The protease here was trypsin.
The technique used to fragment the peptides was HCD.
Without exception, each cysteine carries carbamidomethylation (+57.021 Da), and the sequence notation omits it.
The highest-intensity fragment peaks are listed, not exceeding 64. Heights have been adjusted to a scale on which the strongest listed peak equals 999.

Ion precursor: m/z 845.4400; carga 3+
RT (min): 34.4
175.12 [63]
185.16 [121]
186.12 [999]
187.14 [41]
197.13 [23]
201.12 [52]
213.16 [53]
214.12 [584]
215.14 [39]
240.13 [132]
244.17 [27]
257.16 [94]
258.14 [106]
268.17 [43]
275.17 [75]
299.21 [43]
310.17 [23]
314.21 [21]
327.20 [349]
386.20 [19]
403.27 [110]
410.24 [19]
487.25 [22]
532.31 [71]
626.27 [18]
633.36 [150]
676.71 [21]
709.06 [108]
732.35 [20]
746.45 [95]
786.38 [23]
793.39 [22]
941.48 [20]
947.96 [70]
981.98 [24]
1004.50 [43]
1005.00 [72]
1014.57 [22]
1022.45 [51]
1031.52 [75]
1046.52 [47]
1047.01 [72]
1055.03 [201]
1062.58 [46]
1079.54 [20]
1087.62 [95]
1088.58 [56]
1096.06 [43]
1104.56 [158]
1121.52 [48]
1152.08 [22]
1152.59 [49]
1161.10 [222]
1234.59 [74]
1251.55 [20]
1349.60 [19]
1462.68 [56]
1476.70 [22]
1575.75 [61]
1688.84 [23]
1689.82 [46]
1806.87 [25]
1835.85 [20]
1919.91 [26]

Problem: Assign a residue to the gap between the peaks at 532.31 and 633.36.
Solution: Measured gap 101.05 versus residue mass 101.05: a match to threonine (T).

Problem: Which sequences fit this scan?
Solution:
- NVLVTLYERDEDNNLLTEKQK: 0.99

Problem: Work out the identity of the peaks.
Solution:
185.16	VL-CO internal
186.12	a2
187.14	TL-CO internal
197.13	TL-H2O internal
201.12	VT internal
213.16	VL internal
214.12	b2
215.14	TL internal
257.16	y2-H2O
258.14	y2-NH3
275.17	y2
299.21	a3
310.17	b3-NH3
314.21	LVT internal
327.20	b3
403.27	y3
532.31	y4
633.36	y5
746.45	y6
793.39	y13-NH3^2
947.96	y15^2
1004.50	y16^2
1005.00	y16^2 M+1
1046.52	y17-NH3^2
1055.03	y17^2
1087.62	y9
1096.06	y18-NH3^2
1104.56	y18^2
1152.59	y19-NH3^2
1161.10	y19^2

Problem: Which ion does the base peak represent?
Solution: m/z 186.12 is labelled a2, which refers to the first 2 residues (NV), charge 1+, minus CO.